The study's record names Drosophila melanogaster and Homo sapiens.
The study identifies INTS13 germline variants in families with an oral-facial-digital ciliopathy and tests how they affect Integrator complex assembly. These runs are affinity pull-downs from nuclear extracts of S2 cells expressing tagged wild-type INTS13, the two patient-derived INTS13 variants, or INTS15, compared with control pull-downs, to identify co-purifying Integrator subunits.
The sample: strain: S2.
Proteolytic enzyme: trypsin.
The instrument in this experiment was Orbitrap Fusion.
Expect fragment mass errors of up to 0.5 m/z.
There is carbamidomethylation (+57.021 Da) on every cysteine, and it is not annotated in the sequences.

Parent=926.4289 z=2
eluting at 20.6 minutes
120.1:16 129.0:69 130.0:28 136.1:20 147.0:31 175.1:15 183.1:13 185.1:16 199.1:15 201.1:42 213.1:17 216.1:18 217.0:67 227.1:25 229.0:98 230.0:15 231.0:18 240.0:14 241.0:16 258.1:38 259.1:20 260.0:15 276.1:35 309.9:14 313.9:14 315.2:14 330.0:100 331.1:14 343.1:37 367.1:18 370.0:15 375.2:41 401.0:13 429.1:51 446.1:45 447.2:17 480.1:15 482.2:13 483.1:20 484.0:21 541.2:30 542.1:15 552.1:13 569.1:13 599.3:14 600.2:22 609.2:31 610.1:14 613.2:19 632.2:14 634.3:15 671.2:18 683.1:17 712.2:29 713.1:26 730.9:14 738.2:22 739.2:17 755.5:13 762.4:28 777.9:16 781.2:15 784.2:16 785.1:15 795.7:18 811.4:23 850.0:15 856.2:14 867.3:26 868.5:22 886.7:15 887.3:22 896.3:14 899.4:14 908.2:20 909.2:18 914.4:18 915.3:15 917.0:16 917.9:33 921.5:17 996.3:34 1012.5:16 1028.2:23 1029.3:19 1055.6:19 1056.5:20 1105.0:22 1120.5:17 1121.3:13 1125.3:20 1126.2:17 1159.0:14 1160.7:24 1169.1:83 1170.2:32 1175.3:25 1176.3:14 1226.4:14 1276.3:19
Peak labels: 120.1: immonium F, 175.1: y(1), 217.0: b(2), 330.0: b(3), 401.0: a(4), 429.1: b(4), 541.2: y(4), 896.3: y(7)-H2O, 914.4: y(7), 1028.2: y(8), 1175.3: y(9), 1176.3: y(9)+i, 1276.3: y(10)
Top hit: SEIVFTFNEEDHTQR
Certainty: 98%
Molecular formula: C80H118N22O29
Theoretical neutral mass: 1850.8435 Da
Mass error: -0.1 ppm
Matched intensity: 17%
Cleavages seen: 9 of 14